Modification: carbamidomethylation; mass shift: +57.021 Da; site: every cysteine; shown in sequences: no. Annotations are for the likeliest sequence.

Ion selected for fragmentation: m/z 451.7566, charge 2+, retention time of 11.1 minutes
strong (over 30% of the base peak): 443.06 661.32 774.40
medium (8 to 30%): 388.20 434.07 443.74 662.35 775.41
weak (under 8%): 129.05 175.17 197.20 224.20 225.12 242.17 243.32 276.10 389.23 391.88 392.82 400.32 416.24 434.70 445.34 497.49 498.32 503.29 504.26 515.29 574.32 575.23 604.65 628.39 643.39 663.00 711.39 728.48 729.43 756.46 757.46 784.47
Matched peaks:
443.06: parent-H2O++
661.32: y6+
774.40: y7+
662.35: y6+ isotope
388.20: y3+
775.41: y7+ isotope
515.29: b5+
574.32: y5+
242.17: b2+
503.29: y4+
643.39: y6-H2O+
225.12: b2-NH3+
224.20: b2-H2O+
728.48: b7+
400.32: b4+
498.32: b5-NH3+
175.17: y1+
389.23: y3+ isotope
575.23: y5+ isotope
504.26: y4+ isotope
Candidate: KLSADNVR, firm
Molecular formula: C37H67N13O13 | Precursor error: +0.6 ppm | Bonds covered: 6 of 7 | Organism: Staphylococcus aureus | Residues whose order the peaks leave open: N6-V7

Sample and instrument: Origin (species): Staphylococcus aureus subsp. aureus str. Newman. The sample: strain: Newman; material: cells; medium: chemically defined medium without methionine; treatment: methionine addition after methionine deprivation; dose: 10 mM methionine; time: 240 min after methionine addition; method: Orbitrap Elite, label-free. Enzymatic digestion was performed using trypsin. How were the ions fragmented? By CID. Low-resolution MS/MS; allow 0.5 m/z on fragment masses.